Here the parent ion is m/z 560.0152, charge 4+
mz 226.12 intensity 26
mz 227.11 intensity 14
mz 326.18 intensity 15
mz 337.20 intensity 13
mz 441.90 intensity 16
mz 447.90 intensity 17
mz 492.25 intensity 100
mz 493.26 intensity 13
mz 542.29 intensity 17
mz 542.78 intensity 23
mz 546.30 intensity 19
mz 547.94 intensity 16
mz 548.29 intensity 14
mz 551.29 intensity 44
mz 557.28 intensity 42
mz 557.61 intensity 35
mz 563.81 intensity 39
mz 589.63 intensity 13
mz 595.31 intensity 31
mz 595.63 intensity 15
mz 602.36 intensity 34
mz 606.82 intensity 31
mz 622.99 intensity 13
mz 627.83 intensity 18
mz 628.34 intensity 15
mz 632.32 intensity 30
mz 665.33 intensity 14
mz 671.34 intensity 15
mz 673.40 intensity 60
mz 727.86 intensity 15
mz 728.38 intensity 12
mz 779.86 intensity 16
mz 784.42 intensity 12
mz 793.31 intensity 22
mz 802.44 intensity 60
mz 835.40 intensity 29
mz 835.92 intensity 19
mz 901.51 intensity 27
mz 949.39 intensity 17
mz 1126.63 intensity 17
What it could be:
1. TGPKASHGYGGKFGVEQDRMD	weak, 60%
Annotated peaks: {"y_6": 793.31, "y_8": 949.39, "y_14(2+)": 779.86, "b_6": 542.29}

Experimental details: The biological source of the sample is Homo sapiens. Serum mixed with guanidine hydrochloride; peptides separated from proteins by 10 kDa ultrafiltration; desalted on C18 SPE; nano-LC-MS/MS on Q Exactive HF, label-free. Sample details: material: blood serum; clinical group: healthy; extract: endogenous peptides (below 10 kDa ultrafiltrate, C18 desalted). Enzyme field: none; sample not digested. Mass spectrometer: Q Exactive HF.